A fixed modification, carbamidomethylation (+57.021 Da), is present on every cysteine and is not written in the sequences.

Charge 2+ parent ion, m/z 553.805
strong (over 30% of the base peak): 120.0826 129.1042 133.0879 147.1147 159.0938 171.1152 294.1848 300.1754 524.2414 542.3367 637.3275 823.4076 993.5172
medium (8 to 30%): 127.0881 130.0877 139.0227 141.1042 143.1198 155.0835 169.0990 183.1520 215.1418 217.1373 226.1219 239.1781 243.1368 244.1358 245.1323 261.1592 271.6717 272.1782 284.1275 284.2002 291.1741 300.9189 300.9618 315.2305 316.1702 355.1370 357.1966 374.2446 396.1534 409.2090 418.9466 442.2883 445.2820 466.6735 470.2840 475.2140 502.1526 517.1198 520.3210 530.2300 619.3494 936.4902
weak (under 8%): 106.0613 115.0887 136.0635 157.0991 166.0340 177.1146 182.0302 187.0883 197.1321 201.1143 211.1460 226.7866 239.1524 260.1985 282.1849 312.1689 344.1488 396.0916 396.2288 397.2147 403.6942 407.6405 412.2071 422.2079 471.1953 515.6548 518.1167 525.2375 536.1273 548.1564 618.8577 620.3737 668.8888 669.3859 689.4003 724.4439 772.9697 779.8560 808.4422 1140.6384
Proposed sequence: IGLWIDDFK
ID confidence: 0.99
Not ruled out: n/a
Chemical formula: C54H79N11O14; Theoretical neutral mass: 1105.5808 Da; Bonds covered: 8 of 8; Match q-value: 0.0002; Measured neutral mass: 1105.595 Da; Residues whose order the peaks leave open: none
Marked peaks: 120.0826 is immonium F; 129.1042 is y1-18; 130.0877 is y1-17; 143.1198 is a2; 147.1147 is y1; 159.0938 is immonium W; 171.1152 is b2; 272.1782 is internal-LW-28; 284.2002 is b3; 294.1848 is y2; 300.1754 is internal-LW; 344.1488 is internal-IDD; 357.1966 is internal-GLW; 403.6942 is y6-17^2; 409.2090 is y3; 412.2071 is y6^2; 442.2883 is a4; 470.2840 is b4; 524.2414 is y4; 530.2300 is internal-WIDD; 637.3275 is y5; 823.4076 is y6; 936.4902 is y7; 993.5172 is y8

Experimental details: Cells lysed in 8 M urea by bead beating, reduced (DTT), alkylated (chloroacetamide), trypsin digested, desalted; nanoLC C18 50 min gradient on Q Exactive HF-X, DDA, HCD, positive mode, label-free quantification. Recorded for this sample: material: bacterial cells; medium: meat simulation medium; time: exponential growth phase. Proteolysis: trypsin. Acquisition: HCD on Q Exactive HF-X.